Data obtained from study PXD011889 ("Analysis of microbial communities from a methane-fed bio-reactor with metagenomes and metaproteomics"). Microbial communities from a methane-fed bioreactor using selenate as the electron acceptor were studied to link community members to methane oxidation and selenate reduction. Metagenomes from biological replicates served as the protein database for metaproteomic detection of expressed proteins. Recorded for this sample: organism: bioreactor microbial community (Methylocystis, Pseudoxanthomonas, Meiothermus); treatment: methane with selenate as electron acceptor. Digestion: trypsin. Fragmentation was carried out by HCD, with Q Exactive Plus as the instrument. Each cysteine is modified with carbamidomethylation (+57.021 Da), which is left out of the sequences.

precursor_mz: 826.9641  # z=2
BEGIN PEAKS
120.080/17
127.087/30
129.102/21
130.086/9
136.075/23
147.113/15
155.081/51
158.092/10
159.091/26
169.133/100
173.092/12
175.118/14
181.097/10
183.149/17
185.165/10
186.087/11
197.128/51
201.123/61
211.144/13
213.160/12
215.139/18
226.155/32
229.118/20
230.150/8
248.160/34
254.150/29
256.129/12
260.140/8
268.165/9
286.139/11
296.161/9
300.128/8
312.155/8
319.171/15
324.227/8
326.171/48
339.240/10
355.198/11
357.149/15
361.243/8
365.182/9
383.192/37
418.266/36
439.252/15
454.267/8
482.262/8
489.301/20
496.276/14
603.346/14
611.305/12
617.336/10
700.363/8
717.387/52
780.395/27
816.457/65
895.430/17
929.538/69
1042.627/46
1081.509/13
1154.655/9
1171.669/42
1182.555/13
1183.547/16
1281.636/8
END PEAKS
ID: EIGPVDILVNNAGITK (prob. 99%)
Modified residues: none
Formula: C73H125N19O24
Monoisotopic mass: 1651.9145 Da
Explained intensity: 37%
Source protein: Acetoacetyl-CoA reductase (phbB, A0A3G8M1I9)
Residues: 72-87
Assigned peaks:
y1-H2O	129.102
y1-NH3	130.086
y1	147.113
a2	215.139
y2-H2O	230.150
y2	248.160
GPV internal	254.150
IGP internal	268.165
NNA internal	300.128
PVD internal	312.155
NNAG internal	357.149
y3	361.243
y4	418.266
y5	489.301
b5	496.276
y6	603.346
b6	611.305
y7-NH3	700.363
y7	717.387
y8	816.457
y9	929.538
y10	1042.627